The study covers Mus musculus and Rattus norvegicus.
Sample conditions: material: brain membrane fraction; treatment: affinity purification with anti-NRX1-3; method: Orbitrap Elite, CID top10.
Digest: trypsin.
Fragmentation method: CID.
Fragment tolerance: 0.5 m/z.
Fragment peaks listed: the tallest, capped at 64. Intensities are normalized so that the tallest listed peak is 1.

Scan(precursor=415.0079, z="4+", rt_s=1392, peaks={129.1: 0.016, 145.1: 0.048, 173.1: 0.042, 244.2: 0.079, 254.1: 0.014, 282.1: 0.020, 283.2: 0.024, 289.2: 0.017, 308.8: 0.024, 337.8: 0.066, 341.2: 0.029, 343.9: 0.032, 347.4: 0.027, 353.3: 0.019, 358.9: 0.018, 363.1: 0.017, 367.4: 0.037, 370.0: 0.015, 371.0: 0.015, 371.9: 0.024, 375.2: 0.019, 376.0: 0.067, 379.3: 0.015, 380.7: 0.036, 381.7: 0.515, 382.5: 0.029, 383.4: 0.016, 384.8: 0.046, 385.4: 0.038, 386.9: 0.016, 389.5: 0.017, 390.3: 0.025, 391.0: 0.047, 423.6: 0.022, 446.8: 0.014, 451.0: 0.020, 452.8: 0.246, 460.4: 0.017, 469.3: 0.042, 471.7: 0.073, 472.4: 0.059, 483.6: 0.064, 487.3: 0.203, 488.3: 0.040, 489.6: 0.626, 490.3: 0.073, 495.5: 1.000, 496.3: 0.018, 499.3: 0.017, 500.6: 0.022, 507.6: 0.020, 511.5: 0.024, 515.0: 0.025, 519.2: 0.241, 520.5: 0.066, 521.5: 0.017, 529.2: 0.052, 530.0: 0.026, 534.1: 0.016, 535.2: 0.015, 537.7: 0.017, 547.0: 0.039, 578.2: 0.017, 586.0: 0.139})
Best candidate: NKKPPPAKPVIPTAAK (prob. 0.99)
Modifications: none
Formula: C77H133N21O19
Calculated mass: 1656.0087 Da
Neutral mass: 1656.002 Da
Peak identities: y10-H2O++ (489.6), y5 (487.3), b11++ (586.0), y5 isotope (488.3)